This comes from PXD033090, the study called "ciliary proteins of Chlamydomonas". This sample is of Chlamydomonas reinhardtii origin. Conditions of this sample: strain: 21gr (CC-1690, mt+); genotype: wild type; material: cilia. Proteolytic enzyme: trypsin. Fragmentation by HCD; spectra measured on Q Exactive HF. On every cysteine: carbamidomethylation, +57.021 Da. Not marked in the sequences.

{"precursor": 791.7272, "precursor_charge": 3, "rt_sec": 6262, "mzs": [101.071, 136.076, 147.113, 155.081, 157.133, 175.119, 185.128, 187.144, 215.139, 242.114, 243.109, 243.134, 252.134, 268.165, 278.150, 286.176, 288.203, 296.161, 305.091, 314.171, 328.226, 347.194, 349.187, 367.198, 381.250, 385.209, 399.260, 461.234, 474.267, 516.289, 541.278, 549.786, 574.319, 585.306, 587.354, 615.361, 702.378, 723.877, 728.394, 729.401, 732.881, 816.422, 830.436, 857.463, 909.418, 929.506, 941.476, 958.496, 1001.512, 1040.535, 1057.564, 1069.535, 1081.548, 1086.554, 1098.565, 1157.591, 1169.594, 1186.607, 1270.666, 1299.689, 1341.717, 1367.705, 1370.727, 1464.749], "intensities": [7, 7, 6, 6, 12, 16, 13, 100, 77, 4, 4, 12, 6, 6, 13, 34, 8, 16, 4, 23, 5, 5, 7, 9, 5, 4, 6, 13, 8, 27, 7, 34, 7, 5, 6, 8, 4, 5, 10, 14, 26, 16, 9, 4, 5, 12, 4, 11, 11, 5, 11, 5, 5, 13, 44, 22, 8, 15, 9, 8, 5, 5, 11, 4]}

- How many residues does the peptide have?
  The peptide has 23 residues.

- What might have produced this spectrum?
  TILSGCYNPPTAPGSQNVGNAVR
Reliability: 0.99
Not ruled out: none

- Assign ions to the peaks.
  175.12 [y1] | 516.29 [y5] | 615.36 [y6] | 729.40 [y7] | 857.46 [y8] | 1001.51 [y10] | 1098.57 [y11] | 549.79 [y11^2] | 1169.59 [y12] | 585.31 [y12^2] | 1367.71 [y14] | 1464.75 [y15] | 732.88 [y15^2] | 215.14 [b2] | 328.23 [b3] | 909.42 [b8] | 1081.55 [y11-17] | 541.28 [y11-17^2] | 723.88 [y15-18^2] | 187.14 [a2] | 155.08 [int PG] | 242.11 [int PGS] | 243.11 [int QN] | 278.15 [int PPT-18] | 296.16 [int PPT] | 305.09 [int SGC] | 367.20 [int PPTA] | 101.07 [Q immonium] | 136.08 [Y immonium]

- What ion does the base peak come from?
  mz=187.144; ion=a2; description=the first 2 residues (TI), charge 1+, minus CO